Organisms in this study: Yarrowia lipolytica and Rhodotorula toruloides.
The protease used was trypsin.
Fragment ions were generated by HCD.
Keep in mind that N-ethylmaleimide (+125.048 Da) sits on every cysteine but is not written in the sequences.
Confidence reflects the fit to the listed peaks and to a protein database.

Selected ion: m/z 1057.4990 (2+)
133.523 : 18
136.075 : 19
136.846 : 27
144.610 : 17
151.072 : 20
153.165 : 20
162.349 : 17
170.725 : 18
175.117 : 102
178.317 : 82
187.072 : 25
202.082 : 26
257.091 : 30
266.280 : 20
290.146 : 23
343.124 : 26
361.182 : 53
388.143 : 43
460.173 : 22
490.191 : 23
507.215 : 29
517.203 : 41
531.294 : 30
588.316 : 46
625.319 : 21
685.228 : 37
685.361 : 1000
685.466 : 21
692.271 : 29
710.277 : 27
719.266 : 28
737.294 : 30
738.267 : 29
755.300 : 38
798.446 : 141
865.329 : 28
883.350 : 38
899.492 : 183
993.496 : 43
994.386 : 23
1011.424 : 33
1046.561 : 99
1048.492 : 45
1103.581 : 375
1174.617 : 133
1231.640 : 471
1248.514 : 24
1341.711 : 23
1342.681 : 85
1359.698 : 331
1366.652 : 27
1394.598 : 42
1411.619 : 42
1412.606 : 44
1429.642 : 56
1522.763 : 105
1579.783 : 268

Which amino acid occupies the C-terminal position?
R, arginine.

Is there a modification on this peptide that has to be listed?
None to report.

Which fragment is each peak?
685.361 is y(7) | 1231.640 is y(13) | 1103.581 is y(11) | 1359.698 is y(14) | 1579.783 is y(16) | 899.492 is y(9) | 798.446 is y(8) | 1174.617 is y(12) | 1522.763 is y(15) | 175.117 is y(1) | 1046.561 is y(10) | 1342.681 is y(14)-NH3 | 1429.642 is b(14) | 361.182 is y(3) | 588.316 is y(6) | 1048.492 is precursor-H2O^2+ | 1412.606 is b(14)-NH3 | 388.143 is b(4) | 1411.619 is b(14)-H2O | 517.203 is b(5)-H2O | 755.300 is b(7) | 883.350 is b(8) | 1011.424 is b(10) | 531.294 is y(5) | 737.294 is b(7)-H2O | 738.267 is b(7)-NH3 | 202.082 is int(NS) | 187.072 is b(2) | 994.386 is b(10)-NH3 | 290.146 is y(2) | 136.075 is immonium Y

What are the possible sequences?
GENSFGYQGAGFTLPGGLADR
Conf.: confident